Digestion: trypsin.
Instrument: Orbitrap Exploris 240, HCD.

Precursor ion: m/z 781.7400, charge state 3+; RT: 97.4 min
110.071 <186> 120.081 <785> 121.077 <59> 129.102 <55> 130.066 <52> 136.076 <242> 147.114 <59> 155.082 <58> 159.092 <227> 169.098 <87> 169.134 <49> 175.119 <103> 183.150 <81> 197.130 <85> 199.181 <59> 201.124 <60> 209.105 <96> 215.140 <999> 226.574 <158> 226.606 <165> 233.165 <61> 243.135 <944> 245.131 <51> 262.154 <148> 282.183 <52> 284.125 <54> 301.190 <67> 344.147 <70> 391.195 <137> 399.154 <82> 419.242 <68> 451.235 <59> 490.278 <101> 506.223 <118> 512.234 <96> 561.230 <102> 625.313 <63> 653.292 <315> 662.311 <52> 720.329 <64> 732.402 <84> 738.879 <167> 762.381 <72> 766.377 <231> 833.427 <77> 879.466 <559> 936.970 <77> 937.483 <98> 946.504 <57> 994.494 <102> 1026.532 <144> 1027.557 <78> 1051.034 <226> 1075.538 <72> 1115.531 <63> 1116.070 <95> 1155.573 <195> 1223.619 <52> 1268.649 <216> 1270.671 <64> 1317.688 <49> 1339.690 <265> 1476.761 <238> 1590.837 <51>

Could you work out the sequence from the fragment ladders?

Neutral precursor mass: 2342.198 Da, from m/z 781.7400 at charge 3+.

The y series goes from the C-terminus, and its starting value is water plus a proton (19.018):
y1 175.119: +156.101 = R
y2 262.154: +87.035 = S
y3 391.195: +129.041 = E
y4 506.223: +115.028 = D
y5 653.292: +147.069 = F
y6 766.377: +113.085 = L/I
y7 879.466: +113.089 = L/I
y8 1026.532: +147.066 = F
y9 1155.573: +129.041 = E
y10 1268.649: +113.076 = L/I
y11 1339.690: +71.041 = A
y12 1476.761: +137.071 = H
Difference between MH+ and the last y ion: 866.44 = unidentified residues

For the b series, read from the N-terminus and start from a proton (1.007):
b2 243.135: +242.128 = a gap that could be E + L/I, or K + N
b 1075.538: +832.403 = unidentified residues

From b 243.135, y 1476.761 and the neutral mass: 624.32 = unidentified residues

These singly charged ions give only part of the sequence: {242.128}{624.32}HALEFLLFDESR. Any L could be I.

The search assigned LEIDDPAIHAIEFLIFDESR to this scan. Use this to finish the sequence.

Gap 242.128 -> LE (242.127)
Gap 624.32 -> IDDPAI (624.312)
Total: 2342.179 Da calculated, 2342.198 Da from the precursor.

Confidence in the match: very high
Annotated peaks:
110.07 Imm-H
120.08 Imm-F
169.10 int(PA)
175.12 y1
209.11 int(HA)
215.14 a2
243.14 b2
262.15 y2
282.18 int(PAI)
284.13 int(DPA)
344.15 int(IDD)
391.20 y3
399.15 int(DDPA)
419.24 int(PAIH)
451.24 int(HAIE)
490.28 int(PAIHA)
506.22 y4
653.29 y5
738.88 y12^2
766.38 y6
879.47 y7
936.97 y16^2
994.49 y17^2
1026.53 y8
1051.03 y18^2
1075.54 b10
1155.57 y9
1268.65 y10
1317.69 b12
1339.69 y11
1476.76 y12